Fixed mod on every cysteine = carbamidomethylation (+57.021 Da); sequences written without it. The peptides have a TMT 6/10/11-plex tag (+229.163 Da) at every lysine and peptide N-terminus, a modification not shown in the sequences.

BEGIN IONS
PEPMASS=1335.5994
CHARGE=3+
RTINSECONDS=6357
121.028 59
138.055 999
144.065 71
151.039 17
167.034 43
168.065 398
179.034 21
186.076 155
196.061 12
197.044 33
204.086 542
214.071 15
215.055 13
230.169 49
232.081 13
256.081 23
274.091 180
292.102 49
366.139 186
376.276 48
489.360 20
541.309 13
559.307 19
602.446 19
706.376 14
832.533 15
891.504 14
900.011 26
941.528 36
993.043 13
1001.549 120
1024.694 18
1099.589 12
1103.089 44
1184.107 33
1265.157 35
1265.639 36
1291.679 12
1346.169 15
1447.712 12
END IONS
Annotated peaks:
376.276 → y1 +K
489.360 → y2 +L
602.446 → y3 +L
832.533 → y5 +TE
559.307 → b3 +NTN
706.376 → b4 +F
138.055 → ox HexNAc fragment
144.065 → ox HexNAc fragment
168.065 → ox HexNAc-2H2O
186.076 → ox HexNAc-H2O
204.086 → ox HexNAc
274.091 → ox NeuAc-H2O
292.102 → ox NeuAc
366.139 → ox HexHexNAc
900.011 → Y0++
1001.549 → Y1++
1103.089 → Y2++
1184.107 → Y3++
1265.157 → Y4++
1346.169 → Y5++
230.169 → whole tag
Best match: NTNFN(HexNAc4Hex5NeuAc2)FTELLK at M+1, 90%
Chemical formula: C161[13C]8H269N23[15N]2O84 | Explained intensity: 88% | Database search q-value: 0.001 | Order not shown by the fragments: N1-N3, N5-F6, T7-E8

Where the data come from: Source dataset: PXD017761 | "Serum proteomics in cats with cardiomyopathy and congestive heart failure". Organism(s): Felis catus. Recorded for this sample: material: serum. Digestion was done with trypsin. These spectra were measured on Q Exactive.